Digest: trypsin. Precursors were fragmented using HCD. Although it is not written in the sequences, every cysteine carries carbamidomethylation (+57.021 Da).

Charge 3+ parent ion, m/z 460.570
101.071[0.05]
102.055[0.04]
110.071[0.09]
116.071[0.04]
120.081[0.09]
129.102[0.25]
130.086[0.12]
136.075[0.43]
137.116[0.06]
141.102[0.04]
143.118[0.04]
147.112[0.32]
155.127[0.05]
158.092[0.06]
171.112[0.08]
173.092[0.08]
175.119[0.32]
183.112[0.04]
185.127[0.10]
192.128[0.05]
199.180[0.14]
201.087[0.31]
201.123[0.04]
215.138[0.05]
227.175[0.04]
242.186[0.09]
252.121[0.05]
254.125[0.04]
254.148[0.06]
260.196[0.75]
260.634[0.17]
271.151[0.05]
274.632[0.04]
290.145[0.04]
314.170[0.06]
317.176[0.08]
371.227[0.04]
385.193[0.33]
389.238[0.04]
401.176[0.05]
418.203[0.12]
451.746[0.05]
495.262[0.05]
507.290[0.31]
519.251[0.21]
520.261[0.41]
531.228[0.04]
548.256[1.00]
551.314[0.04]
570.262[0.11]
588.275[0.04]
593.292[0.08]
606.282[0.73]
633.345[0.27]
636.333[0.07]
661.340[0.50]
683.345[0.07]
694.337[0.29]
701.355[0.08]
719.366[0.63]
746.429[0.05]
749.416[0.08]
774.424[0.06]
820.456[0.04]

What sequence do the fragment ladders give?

The precursor sits at m/z 460.570 with charge 3+, so the neutral mass is 1378.688 Da.

The y ladder begins at 19.018 (water plus a proton) and is read from the C-terminus:
y1 175.119: +156.101 = R
y2 290.145: +115.026 = D
y3 418.203: +128.058 = Q
y4 519.251: +101.048 = T
y5 606.282: +87.031 = S
y6 719.366: +113.084 = L/I
From the final y ion to the whole peptide (MH+): 660.33 = a gap, not read here

Beginning at a proton (1.007), read the b ions from the N-terminus:
b2 271.151: +270.144 = tentatively N + R, order unknown
b3 385.193: +114.042 = N
b4 548.256: +163.063 = Y
b5 661.340: +113.084 = L/I
b6 774.424: +113.084 = L/I

That gives [270.144]NYLLSTQDR; these steps do not settle the rest. I and L are not distinguished.

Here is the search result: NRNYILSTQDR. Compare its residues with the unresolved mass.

- NR: calculated 270.144, observed 270.144
Whole peptide: calculated 1378.695 Da, measured 1378.688.

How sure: 0.99
Assigned peaks: b4+ (548.256), y5+ (606.282), y6+ (719.366), b5+ (661.340), imm Y (136.075), a4+ (520.261), b3+ (385.193), y1+ (175.119), a5+ (633.345), y4+ (519.251), internal-IL-CO (199.180), y3+ (418.203), y6-H2O+ (701.355), y1-NH3+ (158.092), b6+ (774.424), imm Q (101.071), b2+ (271.151), a6+ (746.429), y3-NH3+ (401.176), y2+ (290.145), internal-LS (201.123), y5-H2O+ (588.275), b4++ (274.632), internal-IL (227.175), b2-NH3+ (254.125), internal-LS-H2O (183.112), b4-NH3+ (531.228)